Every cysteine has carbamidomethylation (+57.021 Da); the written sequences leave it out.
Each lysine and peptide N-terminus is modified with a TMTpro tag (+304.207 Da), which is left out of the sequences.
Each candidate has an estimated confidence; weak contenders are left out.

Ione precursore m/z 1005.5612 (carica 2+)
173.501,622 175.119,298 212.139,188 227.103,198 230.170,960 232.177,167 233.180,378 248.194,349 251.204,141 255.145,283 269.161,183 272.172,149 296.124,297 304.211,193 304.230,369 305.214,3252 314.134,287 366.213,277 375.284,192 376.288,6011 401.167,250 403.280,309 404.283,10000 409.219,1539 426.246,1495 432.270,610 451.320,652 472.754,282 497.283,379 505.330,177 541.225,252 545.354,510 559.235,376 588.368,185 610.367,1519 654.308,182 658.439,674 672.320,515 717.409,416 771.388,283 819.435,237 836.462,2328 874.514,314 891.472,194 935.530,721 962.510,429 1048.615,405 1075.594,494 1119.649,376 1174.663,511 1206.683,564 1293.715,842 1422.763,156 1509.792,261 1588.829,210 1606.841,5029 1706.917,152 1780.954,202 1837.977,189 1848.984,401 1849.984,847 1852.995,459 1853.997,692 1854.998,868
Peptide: VPSESSALVPELAPGPR
Match probability: 0.99
Modified residues: only the fixed ones; Elemental formula: C83[13C]7H149N21[15N]2O28; Calculated mass: 2009.1118 Da; Intensity explained: 76%; Bonds covered: 14 of 16; Observed mass: 2009.108 Da; Residues whose order the peaks leave open: P10-E11, P14-G15
Assignments:
y1: 175.119
y2: 272.172
y4: 426.246
y5: 497.283
y6: 610.367
y8: 836.462
y9: 935.530
y10: 1048.615
y11: 1119.649
y12: 1206.683
y13: 1293.715
y14: 1422.763
y15: 1509.792
y16: 1606.841
b1: 404.283
b3: 588.368
b4: 717.409
b6: 891.472
b7: 962.510
b8: 1075.594
b9: 1174.663
y2-NH3: 255.145
y4-NH3: 409.219
y8-NH3: 819.435
y16-H2O: 1588.829
a1: 376.288
int(PE): 227.103
int(PSE-H2O): 296.124
int(PSE): 314.134
int(PSES): 401.167
int(PSESSA): 559.235
tag ion: 305.214

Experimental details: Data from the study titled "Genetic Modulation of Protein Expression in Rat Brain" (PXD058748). In terms of species, the sample is from Rattus norvegicus. Proteolysis was carried out with trypsin. Spectra were acquired by HCD fragmentation; the instrument was Orbitrap Fusion.